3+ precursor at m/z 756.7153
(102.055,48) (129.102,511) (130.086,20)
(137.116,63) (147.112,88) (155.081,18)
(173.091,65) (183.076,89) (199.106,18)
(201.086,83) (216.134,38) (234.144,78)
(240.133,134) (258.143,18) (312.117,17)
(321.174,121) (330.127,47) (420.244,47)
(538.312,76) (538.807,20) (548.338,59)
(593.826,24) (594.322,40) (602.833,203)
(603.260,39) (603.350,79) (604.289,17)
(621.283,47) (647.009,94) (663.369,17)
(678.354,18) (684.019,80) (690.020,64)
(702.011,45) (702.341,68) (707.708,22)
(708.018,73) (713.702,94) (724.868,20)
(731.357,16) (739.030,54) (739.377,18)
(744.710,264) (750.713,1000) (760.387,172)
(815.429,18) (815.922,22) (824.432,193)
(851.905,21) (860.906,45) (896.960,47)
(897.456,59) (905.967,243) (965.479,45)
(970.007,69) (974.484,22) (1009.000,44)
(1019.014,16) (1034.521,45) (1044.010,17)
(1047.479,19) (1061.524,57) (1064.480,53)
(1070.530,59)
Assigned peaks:
102.055  a1
129.102  y1-H2O
130.086  y1-NH3
147.112  y1
173.091  a2
183.076  b2-H2O
201.086  b2
216.134  y2-H2O
234.144  y2
240.133  int EK-H2O
258.143  int EK
312.117  b3-H2O
321.174  y3
330.127  b3
420.244  y4
538.312  y9++
548.338  y5
593.826  y10-H2O++
594.322  y10-NH3++
602.833  y10++
621.283  b5
647.009  y16+++
663.369  y6
690.020  y17+++
713.702  y18+++
724.868  y12++
750.713  p-H2O+++
760.387  y13++
815.429  y14-H2O++
815.922  y14-NH3++
824.432  y14++
851.905  b14-H2O++
860.906  b14++
896.960  y15-H2O++
897.456  y15-NH3++
905.967  y15++
965.479  b16-H2O++
970.007  y16++
974.484  b16++
1009.000  b17-H2O++
1034.521  y17++
1061.524  b18++
1064.480  b9
Candidate sequences:
1. EAEKYKAEDEKQRDKVSSK [0.99]
Modified residues: none
Formula: C95H158N28O36
Precursor mass error: -6.7 ppm
Intensity explained: 81%
Protein: Heat shock cognate 71 kDa protein (HSPA8, P11142)
Residues: 521-539
Observed mass: 2267.124 Da
Residues the ladder does not order: E8-D9, K11-R13

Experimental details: The biological source of the sample is Homo sapiens. Conditions of this sample: material: cell lysate; method: SILAC, Q Exactive; silac pair: MCF-10A vs MCF-7. Note that fragmentation was by HCD.